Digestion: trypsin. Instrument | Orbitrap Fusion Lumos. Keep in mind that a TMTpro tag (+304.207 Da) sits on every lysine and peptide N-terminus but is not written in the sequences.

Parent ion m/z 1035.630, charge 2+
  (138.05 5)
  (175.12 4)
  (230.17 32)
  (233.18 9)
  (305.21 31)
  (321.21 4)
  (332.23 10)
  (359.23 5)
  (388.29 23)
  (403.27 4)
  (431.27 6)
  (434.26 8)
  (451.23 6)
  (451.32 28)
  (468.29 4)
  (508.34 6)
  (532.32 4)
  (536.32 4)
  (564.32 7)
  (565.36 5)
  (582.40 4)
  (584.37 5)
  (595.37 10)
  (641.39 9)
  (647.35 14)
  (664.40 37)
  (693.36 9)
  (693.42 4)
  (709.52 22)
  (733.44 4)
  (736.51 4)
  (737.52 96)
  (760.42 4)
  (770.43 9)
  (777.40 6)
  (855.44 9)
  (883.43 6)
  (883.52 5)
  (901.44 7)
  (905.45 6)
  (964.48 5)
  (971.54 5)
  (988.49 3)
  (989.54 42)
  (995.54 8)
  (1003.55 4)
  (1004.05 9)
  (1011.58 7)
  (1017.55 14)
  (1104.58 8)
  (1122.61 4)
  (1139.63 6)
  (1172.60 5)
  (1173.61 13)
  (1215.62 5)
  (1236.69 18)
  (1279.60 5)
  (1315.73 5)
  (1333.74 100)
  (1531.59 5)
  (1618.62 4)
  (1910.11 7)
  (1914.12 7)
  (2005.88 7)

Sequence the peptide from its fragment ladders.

The precursor appears at m/z 1035.630 with charge 2+; its neutral mass is 2069.245 Da.

Starting from water plus a proton (19.018), the y series reads from the C-terminus:
y1 451.32: +432.30 = K(+304.21)
y2 641.39: +190.07 = W(+3.99)
y3 770.43: +129.04 = E
y4 883.52: +113.09 = L/I
y5 1011.58: +128.06 = Q
y6 1139.63: +128.05 = Q
y7 1236.69: +97.06 = P
y8 1333.74: +97.05 = P
End of the y ladder to MH+: 736.51 = K(+304.21) with the terminal +304.21

Result: KPPQQLEW(kyn)K, 2069.245 Da (calculated). Telling L from I takes more than these masses.

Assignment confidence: 0.90
Ion assignments:
451.32  y1
641.39  y2
770.43  y3
883.52  y4
1011.58  y5
1139.63  y6
1236.69  y7
1333.74  y8
737.52  b1
1122.61  y6-NH3
1315.73  y8-H2O
709.52  a1
451.23  int. PPQQ
564.32  int. PPQQL
693.36  int. PPQQLE
305.21  tag ion